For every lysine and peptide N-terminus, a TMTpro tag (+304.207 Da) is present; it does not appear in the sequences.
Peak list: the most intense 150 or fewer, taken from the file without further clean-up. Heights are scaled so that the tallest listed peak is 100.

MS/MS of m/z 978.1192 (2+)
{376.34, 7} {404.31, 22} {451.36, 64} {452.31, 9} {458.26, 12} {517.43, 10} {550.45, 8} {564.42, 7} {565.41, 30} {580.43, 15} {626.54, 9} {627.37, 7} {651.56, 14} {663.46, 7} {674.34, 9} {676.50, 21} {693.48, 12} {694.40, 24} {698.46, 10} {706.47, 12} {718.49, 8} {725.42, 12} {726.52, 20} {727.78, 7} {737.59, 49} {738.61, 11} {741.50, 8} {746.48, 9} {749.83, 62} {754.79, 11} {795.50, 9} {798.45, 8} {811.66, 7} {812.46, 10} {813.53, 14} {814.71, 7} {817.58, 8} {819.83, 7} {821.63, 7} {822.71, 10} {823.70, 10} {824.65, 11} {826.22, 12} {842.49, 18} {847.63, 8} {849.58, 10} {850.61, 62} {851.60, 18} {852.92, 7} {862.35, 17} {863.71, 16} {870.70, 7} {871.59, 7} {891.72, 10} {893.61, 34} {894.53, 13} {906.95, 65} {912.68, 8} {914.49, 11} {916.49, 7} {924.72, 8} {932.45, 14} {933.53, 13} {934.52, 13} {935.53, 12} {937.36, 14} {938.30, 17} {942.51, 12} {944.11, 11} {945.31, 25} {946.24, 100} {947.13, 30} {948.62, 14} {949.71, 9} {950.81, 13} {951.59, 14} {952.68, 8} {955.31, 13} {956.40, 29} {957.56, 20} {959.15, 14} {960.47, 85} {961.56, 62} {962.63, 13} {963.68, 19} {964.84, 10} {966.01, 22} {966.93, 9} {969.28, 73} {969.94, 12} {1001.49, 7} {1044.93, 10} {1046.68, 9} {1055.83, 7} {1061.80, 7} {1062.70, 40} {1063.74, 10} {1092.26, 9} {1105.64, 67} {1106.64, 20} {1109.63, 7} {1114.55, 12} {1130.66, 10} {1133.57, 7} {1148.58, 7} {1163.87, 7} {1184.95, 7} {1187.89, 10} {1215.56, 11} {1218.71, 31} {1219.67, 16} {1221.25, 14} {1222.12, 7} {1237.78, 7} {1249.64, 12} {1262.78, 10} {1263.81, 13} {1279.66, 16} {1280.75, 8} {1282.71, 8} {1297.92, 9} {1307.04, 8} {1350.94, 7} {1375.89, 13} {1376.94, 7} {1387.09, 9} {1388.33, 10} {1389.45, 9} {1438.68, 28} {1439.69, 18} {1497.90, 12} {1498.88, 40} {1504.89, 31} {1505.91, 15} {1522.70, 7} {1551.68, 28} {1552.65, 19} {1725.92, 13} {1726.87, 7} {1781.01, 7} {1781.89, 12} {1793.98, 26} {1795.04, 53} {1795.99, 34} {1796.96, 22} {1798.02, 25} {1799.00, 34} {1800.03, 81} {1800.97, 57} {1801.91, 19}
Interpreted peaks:
451.36,y1+
452.31,y1+ isotope
580.43,y2+
693.48,y3+
737.59,b1+
738.61,b1+ isotope
822.71,a2+
850.61,b2+
851.60,b2+ isotope
893.61,y5+
894.53,y5+ isotope
969.28,parent-H2O++
1062.70,b4+
1063.74,b4+ isotope
1105.64,y7+
1106.64,y7+ isotope
1163.87,b5+
1218.71,y8+
1219.67,y8+ isotope
1262.78,b6+
1375.89,b7+
1376.94,b7+ isotope
1504.89,b8+
1505.91,b8+ isotope
First choice: KIPDTVLEK [high]
Modifications: only the fixed ones
Chemical formula: C71[13C]21H158N14[15N]6O24
Theoretical neutral mass: 1954.2284 Da
Precursor error: -2.4 ppm
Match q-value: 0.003
Measured neutral mass: 1954.224 Da
Order taken from the database: P3-D4

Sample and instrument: Sample species: Homo sapiens. HEK293T cells were subjected to Torin1 treatment or withdrawal of single amino acids, and newly synthesized proteins were labelled with azidohomoalanine, enriched on streptavidin and quantified by TMTpro 16plex. Sample details: strain: HEK293T; material: cultured cells; extract: AHA-labelled newly synthesized proteins, streptavidin enrichment. The protease here was trypsin. The spectra come from Orbitrap Fusion Lumos, and fragmentation was by CID. The fragment scans are low resolution (about ±0.5 m/z).